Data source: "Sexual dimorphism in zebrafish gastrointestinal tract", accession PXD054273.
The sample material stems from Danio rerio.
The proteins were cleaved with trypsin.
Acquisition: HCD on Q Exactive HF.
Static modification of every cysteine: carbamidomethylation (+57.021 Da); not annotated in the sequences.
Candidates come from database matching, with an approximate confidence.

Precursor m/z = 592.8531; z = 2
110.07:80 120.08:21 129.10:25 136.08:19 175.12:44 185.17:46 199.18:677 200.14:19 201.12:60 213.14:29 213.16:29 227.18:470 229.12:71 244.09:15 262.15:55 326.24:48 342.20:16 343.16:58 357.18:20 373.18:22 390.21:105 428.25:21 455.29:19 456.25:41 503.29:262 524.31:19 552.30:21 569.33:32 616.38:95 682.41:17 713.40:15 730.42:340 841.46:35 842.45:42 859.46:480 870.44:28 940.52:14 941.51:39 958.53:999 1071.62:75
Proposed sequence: IIVENIIQSR, 99%
Modifications: none
Precursor error: -0.7 ppm
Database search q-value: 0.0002
Measured neutral mass: 1183.692 Da
Residues whose order the peaks leave open: none
What each peak is: 958.53 (y8), 199.18 (a2), 859.46 (y7), 227.18 (b2), 730.42 (y6), 503.29 (y4), 390.21 (y3), 616.38 (y5), 1071.62 (y9), 229.12 (internal VE), 201.12 (internal VE-CO), 343.16 (internal VEN), 262.15 (y2), 326.24 (b3), 175.12 (y1), 842.45 (y7-NH3), 456.25 (internal IVEN), 941.51 (y8-NH3), 841.46 (y7-H2O), 569.33 (b5), 373.18 (y3-NH3), 552.30 (b5-NH3), 357.18 (internal ENI), 455.29 (b4), 682.41 (b6), 342.20 (internal IVE), 713.40 (y6-NH3), 244.09 (internal EN), 940.52 (y8-H2O)